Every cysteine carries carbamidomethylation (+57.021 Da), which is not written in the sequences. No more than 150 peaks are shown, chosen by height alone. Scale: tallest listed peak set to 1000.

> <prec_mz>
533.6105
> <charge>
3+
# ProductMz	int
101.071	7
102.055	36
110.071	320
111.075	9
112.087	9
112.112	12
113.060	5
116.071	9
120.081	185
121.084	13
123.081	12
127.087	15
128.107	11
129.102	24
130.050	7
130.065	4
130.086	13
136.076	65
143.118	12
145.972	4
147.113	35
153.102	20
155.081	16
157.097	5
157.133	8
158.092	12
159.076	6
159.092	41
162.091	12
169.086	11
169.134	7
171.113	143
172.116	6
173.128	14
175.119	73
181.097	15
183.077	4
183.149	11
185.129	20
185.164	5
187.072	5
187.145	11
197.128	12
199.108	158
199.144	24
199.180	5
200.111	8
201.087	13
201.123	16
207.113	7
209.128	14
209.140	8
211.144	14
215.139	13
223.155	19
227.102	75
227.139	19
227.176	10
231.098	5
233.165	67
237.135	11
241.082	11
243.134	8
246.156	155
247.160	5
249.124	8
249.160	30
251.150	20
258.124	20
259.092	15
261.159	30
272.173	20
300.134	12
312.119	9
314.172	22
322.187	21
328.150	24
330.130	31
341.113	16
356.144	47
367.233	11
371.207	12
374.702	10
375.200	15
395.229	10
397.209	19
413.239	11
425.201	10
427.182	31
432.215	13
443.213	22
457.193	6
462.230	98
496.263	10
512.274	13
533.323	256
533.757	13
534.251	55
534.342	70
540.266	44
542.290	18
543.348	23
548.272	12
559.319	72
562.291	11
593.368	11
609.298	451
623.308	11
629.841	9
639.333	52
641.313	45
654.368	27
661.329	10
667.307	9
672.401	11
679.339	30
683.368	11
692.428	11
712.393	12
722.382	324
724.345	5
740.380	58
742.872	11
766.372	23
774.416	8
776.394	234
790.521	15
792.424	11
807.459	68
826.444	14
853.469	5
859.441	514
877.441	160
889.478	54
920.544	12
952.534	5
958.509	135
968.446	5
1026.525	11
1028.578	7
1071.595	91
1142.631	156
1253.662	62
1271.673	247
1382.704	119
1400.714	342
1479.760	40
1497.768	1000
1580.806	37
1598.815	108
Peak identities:
175.119  y1 +R
246.156  y2 +A
375.200  y3 +E
462.230  y4 +S
609.298  y5 +F
722.382  y6 +I
859.441  y7 +H
958.509  y8 +V
1071.595  y9 +L
1142.631  y10 +A
1271.673  y11 +E
1400.714  y12 +E
1497.768  y13 +P
199.108  b2 +TP
328.150  b3 +E
457.193  b4 +E
641.313  b6 +AL
740.380  b7 +V
877.441  b8 +H
158.092  y1-NH3
1253.662  y11-H2O
1382.704  y12-H2O
1479.760  y13-H2O
181.097  b2-H2O
623.308  b6-H2O
171.113  a2
1598.815  p
157.133  internal-AL-CO
183.077  internal-EA-H2O
185.129  internal-AL
201.087  internal-EA
209.140  internal-VH-CO
223.155  internal-HI-CO
227.102  internal-PE
231.098  internal-EE-CO
233.165  internal-IF-CO
237.135  internal-VH
241.082  internal-EE-H2O
251.150  internal-HI
259.092  internal-EE
261.159  internal-IF
312.119  internal-EEA-H2O
314.172  internal-EAL
330.130  internal-EEA
356.144  internal-PEE
413.239  internal-EALV
427.182  internal-PEEA
443.213  internal-EEAL
540.266  internal-PEEAL
639.333  internal-PEEALV
102.055  imm E
110.071  imm H
112.087  imm R-NH3
120.081  imm F
111.075  imm H M+1
121.084  imm F M+1
172.116  a2 M+1
200.111  b2 M+1
247.160  y2 M+1
Call: TPEEALVHIFSEAR
Certainty: 0.99
Not ruled out: none
Molecular formula: C71H111N19O23
Error: -0.2 ppm
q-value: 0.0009
Order taken from the database: none

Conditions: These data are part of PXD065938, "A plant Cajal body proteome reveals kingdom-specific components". The analysed material came from Nicotiana benthamiana. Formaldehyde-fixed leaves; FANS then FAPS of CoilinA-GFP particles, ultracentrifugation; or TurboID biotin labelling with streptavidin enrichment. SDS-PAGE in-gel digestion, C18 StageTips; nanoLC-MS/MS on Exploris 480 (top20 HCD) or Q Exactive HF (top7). Conditions of this sample: material: leaf nuclear fractions and isolated Cajal bodies; extract: fluorescence-activated sorted nuclei and particles, crosslink reversed; method: label-free, Orbitrap Exploris 480, top20 HCD; pooled peak list. Digestion protease: trypsin. Fragment m/z values are singly charged equivalents where a charge could be assigned, and as recorded otherwise.